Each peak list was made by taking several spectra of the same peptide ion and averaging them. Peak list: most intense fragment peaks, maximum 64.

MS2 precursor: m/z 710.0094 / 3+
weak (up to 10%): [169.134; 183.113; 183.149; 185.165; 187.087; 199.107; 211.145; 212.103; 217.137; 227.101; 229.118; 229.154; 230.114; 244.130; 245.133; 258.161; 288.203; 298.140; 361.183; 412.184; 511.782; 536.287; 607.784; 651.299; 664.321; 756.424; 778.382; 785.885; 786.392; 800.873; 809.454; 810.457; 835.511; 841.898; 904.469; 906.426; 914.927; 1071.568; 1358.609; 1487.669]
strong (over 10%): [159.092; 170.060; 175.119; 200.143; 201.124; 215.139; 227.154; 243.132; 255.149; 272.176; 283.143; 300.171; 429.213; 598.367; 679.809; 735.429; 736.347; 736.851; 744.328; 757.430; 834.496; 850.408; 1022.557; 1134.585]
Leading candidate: WLEVLGC(+305.07)GMVHPNVLR
Conf.: 99%
Mods: glutathionylation on C7
Theoretical neutral mass: 2127.0064 Da
Share of listed intensity explained: 57%
Protein: Phenylalanine--tRNA ligase alpha subunit (pheS, P08312)
Order not shown by the fragments: W1-L2, G6-C7, G8-M9, P12-V14
Peaks accounted for: 175.119: y1, 288.203: y2, 598.367: y5, 735.429: y6, 834.496: y7, 1022.557: y9, 511.782: y9++, 1487.669: y11, 744.328: y11++, 800.873: y12++, 850.408: y13++, 914.927: y14++, 300.171: b2, 429.213: b3, 841.898: y13-NH3++, 272.176: a2, 201.124: internal-EV-CO, 212.103: internal-PN, 215.139: internal-LE-CO, 229.118: internal-EV, 243.132: internal-LE, 159.092: immonium W, 835.511: y7 iso1

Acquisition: Biological source: Escherichia coli. Peptide fragmentation: HCD.